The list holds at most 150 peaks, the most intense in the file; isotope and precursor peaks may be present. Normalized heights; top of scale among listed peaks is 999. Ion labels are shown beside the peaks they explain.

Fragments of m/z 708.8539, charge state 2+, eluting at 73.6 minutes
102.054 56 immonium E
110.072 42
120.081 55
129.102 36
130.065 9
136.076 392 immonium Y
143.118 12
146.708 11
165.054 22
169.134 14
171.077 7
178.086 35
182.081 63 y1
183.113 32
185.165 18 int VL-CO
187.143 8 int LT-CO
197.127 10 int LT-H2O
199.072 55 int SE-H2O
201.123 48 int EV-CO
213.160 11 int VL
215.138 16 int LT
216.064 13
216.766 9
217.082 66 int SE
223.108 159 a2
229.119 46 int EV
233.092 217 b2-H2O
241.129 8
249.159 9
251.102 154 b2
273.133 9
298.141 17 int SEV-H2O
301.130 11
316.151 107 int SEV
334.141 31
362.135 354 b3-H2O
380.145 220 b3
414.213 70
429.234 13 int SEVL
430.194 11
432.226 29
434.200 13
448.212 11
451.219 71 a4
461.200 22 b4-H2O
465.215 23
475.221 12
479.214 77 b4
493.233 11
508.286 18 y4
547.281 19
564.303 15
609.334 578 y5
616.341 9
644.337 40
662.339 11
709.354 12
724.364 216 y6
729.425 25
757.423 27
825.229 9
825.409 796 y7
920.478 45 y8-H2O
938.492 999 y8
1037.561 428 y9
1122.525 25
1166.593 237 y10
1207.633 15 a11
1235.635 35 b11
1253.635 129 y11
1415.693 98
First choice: YSEVLTDTRGLY (prob. 99%)
PTMs: none | Chemical formula: C63H97N15O22 | Theoretical neutral mass: 1415.6933 Da | Matched intensity: 87% | Bonds covered: 9 of 11 | Protein: Proline-rich protein 7 (PRR7, Q8TB68) | Species: Homo sapiens | Precursor neutral mass: 1415.693 Da | Order taken from the database: R9-L11

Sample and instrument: Organism(s): Homo sapiens. The sample: extract: MHC class I immunoprecipitated peptides. The samples were not digested with a protease. Instrument | orbitrap.